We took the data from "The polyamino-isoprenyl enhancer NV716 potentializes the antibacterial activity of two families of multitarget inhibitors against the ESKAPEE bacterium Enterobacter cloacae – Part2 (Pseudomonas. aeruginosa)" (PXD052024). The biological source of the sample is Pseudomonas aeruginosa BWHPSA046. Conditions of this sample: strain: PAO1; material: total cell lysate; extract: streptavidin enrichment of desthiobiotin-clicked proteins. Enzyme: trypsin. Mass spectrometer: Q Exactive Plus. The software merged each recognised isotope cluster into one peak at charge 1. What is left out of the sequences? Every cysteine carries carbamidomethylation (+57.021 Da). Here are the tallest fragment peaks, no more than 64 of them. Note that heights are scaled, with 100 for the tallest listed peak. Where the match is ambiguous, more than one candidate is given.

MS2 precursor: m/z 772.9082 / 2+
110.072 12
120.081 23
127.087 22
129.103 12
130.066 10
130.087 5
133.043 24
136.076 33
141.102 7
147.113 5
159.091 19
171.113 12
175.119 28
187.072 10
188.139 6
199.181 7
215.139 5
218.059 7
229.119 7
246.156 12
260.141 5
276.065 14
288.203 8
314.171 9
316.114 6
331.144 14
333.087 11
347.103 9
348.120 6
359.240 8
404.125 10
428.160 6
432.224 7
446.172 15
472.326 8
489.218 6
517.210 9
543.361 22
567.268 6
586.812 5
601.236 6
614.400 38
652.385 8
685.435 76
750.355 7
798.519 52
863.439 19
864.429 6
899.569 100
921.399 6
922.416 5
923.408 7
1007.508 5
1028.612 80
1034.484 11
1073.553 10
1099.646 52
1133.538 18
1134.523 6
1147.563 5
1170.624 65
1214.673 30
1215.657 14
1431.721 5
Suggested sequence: LGCDAETLAAALLAR
Match confidence: 0.99
Not ruled out: none
Modifications: only the fixed ones; Formula: C65H113N19O22S; Monoisotopic mass: 1543.8028 Da; Error: -0.6 ppm; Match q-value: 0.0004; Order taken from the database: none
Explained peaks: {"175.119": "y1", "246.156": "y2", "359.240": "y3", "472.326": "y4", "543.361": "y5", "614.400": "y6", "685.435": "y7", "798.519": "y8", "899.569": "y9", "1028.612": "y10", "1099.646": "y11", "1214.673": "y12", "1431.721": "y14", "171.113": "b2", "331.144": "b3", "446.172": "b4", "517.210": "b5", "428.160": "b4-H2O", "187.072": "DA internal", "215.139": "TL internal", "218.059": "GC internal", "276.065": "CD internal", "316.114": "DAE internal", "333.087": "GCD internal", "347.103": "CDA internal", "404.125": "GCDA internal", "133.043": "imm C(cam)"}